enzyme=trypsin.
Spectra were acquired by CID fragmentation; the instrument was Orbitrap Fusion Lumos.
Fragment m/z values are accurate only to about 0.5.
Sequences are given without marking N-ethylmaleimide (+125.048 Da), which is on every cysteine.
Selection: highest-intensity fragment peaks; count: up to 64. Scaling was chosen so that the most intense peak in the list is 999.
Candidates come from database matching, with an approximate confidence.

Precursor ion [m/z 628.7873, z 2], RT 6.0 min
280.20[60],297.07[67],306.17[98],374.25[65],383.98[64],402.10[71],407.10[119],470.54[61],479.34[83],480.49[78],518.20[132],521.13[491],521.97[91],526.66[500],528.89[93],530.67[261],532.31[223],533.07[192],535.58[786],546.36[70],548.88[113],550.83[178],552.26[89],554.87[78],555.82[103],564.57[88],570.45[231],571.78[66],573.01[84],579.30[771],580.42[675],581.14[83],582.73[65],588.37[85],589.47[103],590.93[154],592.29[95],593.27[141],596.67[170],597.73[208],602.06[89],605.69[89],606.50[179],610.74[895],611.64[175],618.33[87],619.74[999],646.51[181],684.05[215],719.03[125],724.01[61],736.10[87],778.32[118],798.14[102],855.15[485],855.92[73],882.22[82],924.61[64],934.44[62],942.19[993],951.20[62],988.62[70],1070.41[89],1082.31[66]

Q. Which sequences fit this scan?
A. VSQSGNYNTMR (prob. 0.99)

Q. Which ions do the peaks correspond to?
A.
297.07: b3-H2O+
306.17: y2+
383.98: b4-H2O+
402.10: b4+
407.10: y3+
521.13: y4+
521.97: y4+ isotope
535.58: y9++
573.01: b6+
579.30: y10++
619.74: precursor-H2O++
684.05: y5+
719.03: b7-NH3+
736.10: b7+
798.14: y6+
855.15: y7+
942.19: y8+
951.20: b9+
1070.41: y9+
1082.31: b10+

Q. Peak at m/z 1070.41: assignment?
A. m/z: 1070.41 | Ion: y9+ | Description: the last 9 residues (QSGNYNTMR), charge 1+

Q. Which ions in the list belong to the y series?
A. y2, y3, y4, y5, y6, y7, y8, y9 and y10.